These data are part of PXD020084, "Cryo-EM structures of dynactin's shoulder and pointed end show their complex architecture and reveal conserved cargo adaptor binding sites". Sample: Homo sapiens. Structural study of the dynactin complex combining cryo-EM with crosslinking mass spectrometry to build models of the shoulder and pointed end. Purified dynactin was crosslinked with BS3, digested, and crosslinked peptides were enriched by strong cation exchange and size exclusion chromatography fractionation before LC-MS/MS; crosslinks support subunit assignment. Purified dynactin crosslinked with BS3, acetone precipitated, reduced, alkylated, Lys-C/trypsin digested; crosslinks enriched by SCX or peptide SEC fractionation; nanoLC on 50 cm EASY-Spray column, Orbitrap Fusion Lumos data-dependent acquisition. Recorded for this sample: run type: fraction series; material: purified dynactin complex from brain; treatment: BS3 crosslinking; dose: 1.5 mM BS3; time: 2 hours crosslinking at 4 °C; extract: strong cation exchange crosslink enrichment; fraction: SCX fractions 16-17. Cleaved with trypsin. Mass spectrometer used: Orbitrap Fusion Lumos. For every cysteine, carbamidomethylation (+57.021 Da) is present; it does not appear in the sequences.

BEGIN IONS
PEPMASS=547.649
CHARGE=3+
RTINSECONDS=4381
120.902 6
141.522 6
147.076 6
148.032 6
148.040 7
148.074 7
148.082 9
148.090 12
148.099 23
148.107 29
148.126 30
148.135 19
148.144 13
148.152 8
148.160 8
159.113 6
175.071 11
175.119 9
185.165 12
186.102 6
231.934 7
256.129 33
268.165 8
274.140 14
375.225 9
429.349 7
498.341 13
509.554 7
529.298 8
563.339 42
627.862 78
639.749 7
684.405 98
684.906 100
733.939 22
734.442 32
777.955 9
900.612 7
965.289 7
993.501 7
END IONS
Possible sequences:
- SSVLESLVGRDLLPR, probability 90%
Elemental formula: C71H125N21O23
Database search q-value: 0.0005
Source protein: Dynamin-1-like protein (DNM1L, O00429)
Residues: 39-53
Organism: Homo sapiens
Order taken from the database: S6-D11, L12-P14
Ion assignments: 684.906 y(12)²⁺ isotope; 684.405 y(12)²⁺; 627.862 y(11)²⁺; 563.339 y(10)²⁺; 256.129 b(3)-H2O; 734.442 y(13)²⁺ isotope; 733.939 y(13)²⁺; 274.140 b(3); 498.341 y(4); 175.071 b(2); 175.119 y(1); 147.076 a(2)